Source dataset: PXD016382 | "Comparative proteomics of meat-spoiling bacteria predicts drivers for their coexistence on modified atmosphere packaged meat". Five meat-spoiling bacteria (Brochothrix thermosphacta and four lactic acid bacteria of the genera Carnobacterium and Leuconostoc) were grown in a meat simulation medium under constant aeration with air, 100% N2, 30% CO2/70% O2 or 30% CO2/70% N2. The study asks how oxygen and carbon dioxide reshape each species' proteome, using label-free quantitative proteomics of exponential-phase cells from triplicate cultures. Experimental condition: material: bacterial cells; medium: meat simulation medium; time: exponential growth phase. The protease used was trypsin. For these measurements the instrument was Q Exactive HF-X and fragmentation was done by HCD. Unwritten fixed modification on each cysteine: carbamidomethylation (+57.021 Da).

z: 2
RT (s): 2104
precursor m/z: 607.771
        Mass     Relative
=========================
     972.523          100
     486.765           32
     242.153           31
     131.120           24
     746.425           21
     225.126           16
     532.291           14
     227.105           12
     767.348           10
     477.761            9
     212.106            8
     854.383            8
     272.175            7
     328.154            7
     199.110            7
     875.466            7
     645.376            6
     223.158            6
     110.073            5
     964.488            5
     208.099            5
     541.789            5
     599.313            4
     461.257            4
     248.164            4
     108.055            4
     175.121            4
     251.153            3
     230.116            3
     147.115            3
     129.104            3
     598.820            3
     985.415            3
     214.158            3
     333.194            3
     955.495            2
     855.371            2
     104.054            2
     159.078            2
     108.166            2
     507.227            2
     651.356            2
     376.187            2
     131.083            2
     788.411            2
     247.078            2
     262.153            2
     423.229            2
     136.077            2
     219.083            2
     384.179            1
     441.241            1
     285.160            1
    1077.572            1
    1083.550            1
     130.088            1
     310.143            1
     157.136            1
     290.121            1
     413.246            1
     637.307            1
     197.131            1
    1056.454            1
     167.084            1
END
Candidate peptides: {"ASAMSPYMNDK": "good"}
PTMs: none; Molecular formula: C50H79N13O18S2; Theoretical neutral mass: 1213.5107 Da; Matched intensity: 12%; Bonds covered: 7 of 10; Protein match: Tyrosine decarboxylase (tdc, A0AAW8R8H0); Residues: 584-594; Taxon: Carnobacterium divergens
Peak assignments: 147.115 (y1+ +K), 376.187 (y3+ +ND), 507.227 (y4+ +M), 767.348 (y6+ +PY), 384.179 (y6++), 854.383 (y7+ +S), 985.415 (y8+ +M), 1056.454 (y9+ +A), 159.078 (b2+ +AS), 230.116 (b3+ +A), 129.104 (y1-H2O+), 130.088 (y1-NH3+), 212.106 (b3-H2O+), 131.083 (a2+), 104.054 (immonium M), 136.077 (immonium Y)
Likely co-fragmented peptide: IQPETIAQASR, charge 2, m/z 607.34; its peaks: 175.121 (y1+), 242.153 (b2+), 262.153 (y2+), 333.194 (y3+), 532.291 (y5+), 645.376 (y6+), 746.425 (y7+), 875.466 (y8+), 972.523 (y9+)